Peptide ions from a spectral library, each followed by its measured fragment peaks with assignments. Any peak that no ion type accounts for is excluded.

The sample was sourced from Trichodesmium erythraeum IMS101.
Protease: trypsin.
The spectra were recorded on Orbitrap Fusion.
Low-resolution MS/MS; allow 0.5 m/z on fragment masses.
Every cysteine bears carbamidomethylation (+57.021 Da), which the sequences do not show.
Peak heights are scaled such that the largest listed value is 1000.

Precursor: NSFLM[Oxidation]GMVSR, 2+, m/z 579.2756
174.1 : 177 a2;
175.1 : 214 y1;
202.1 : 202 b2;
245.2 : 102 y2-NH3;
262.2 : 149 y2;
331.1 : 239 b3-H2O;
349.1 : 426 b3;
361.2 : 169 y3;
405.2 : 120 y7²⁺;
444.3 : 77 b4-H2O;
492.3 : 131 y4;
549.3 : 1000 y5;
550.3 : 361 y5 13C;
696.4 : 653 y6;
697.3 : 220 y6 13C;
809.4 : 481 y7;
810.4 : 178 y7 13C;
956.5 : 157 y8
Conf.: 0.99

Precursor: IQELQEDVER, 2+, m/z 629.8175
175.1 : 149 y1;
225.1 : 131 b2-NH3;
242.1 : 284 b2;
287.1 : 25 y2-NH3;
304.2 : 39 y2;
353.2 : 48 b3-H2O;
354.1 : 91 b3-NH3;
355.2 : 24 b3-NH3 13C;
371.2 : 205 b3;
372.2 : 26 b3 13C;
386.2 : 22 y3-NH3;
403.2 : 285 y3;
404.2 : 33 y3 13C;
518.2 : 205 y4;
519.3 : 39 y4 13C;
564.2 : 216 y9-H2O²⁺;
612.3 : 24 b5;
647.3 : 274 y5;
648.3 : 78 y5 13C;
757.3 : 98 y6-H2O;
758.3 : 165 y6-NH3;
759.3 : 34 y6-NH3 13C;
775.3 : 408 y6;
776.4 : 147 y6 13C;
888.5 : 534 y7;
889.4 : 184 y7 13C;
999.4 : 158 y8-H2O;
1017.5 : 1000 y8;
1018.5 : 394 y8 13C;
1127.6 : 33 y9-H2O;
1128.5 : 186 y9-NH3;
1129.6 : 102 y9-NH3 13C;
1145.6 : 95 y9;
1146.5 : 52 y9 13C
Conf.: 0.99